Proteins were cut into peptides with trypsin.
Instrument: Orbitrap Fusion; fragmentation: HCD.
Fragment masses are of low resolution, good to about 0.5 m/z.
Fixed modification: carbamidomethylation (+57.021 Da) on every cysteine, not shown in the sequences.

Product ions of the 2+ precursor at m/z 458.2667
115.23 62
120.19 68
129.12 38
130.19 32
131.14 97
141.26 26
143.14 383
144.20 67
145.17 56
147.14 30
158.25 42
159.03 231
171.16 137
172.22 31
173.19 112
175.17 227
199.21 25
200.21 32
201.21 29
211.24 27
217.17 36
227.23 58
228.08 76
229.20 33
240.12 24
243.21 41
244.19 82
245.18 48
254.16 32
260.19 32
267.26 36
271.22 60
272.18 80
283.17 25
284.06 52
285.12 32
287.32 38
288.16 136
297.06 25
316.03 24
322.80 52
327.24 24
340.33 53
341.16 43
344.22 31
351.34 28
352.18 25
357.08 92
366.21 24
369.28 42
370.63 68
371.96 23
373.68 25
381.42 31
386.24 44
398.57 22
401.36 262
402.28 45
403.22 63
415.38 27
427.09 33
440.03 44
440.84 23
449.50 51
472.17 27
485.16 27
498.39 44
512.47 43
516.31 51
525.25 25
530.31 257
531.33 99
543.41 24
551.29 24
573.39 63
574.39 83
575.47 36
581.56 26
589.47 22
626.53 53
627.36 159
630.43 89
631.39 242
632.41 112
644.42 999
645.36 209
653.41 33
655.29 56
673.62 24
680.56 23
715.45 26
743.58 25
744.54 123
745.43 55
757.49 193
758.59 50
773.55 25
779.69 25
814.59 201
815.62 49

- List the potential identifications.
  TGINELLR
P(correct): 99%

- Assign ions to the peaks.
  175.17 y1, 288.16 y2, 401.36 y3, 530.31 y4, 644.42 y5, 757.49 y6, 814.59 y7, 159.03 b2, 272.18 b3, 386.24 b4, 271.22 y2-17, 627.36 y5-17, 254.16 b3-18, 131.14 a2, 244.19 a3, 402.28 y3 iso1, 531.33 y4 iso1, 645.36 y5 iso1, 758.59 y6 iso1, 815.62 y7 iso1